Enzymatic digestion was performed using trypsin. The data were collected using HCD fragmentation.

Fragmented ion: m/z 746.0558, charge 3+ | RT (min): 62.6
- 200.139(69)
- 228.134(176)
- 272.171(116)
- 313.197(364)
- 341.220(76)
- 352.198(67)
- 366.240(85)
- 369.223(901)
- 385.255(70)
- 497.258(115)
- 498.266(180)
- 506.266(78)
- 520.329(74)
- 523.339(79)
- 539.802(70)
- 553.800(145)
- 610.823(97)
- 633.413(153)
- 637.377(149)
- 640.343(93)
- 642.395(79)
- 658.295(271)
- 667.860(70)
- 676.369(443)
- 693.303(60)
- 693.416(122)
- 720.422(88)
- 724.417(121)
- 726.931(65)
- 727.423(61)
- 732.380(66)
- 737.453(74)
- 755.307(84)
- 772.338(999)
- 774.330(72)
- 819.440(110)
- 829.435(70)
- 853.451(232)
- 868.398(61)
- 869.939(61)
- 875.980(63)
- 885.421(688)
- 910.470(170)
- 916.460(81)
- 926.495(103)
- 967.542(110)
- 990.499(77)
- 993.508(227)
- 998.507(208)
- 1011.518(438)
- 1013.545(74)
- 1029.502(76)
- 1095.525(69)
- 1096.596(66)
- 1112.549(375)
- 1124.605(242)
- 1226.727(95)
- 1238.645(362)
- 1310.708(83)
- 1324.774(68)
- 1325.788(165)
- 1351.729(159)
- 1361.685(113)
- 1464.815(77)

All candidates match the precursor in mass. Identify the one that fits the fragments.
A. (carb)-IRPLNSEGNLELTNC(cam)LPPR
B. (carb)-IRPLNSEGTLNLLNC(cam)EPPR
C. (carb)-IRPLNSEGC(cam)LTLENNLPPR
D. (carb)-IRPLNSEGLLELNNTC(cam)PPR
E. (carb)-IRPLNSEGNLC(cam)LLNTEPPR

B. Tally of matched b and y ions: 8 for A, 21 for B, 8 for C, 8 for D and 11 for E.

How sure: 0.99
Peak identities:
200.139 int(LN-CO)
228.134 int(LN)
272.171 y_2
313.197 b_2
341.220 int(LNL)
352.198 y_3-NH3
369.223 y_3
497.258 b_9-H2O^2
498.266 y_4
506.266 b_9^2
523.339 b_4
553.800 b_10-H2O^2
610.823 b_11-H2O^2
637.377 b_5
658.295 y_5
667.860 b_12-NH3^2
676.369 b_12^2
755.307 y_6-NH3
772.338 y_6
853.451 b_7
868.398 y_7-NH3
869.939 b_15^2
885.421 y_7
910.470 b_8
993.508 b_9-H2O
998.507 y_8
1011.518 b_9
1095.525 y_9-NH3
1112.549 y_9
1124.605 b_10
1238.645 b_11
1351.729 b_12
1464.815 b_13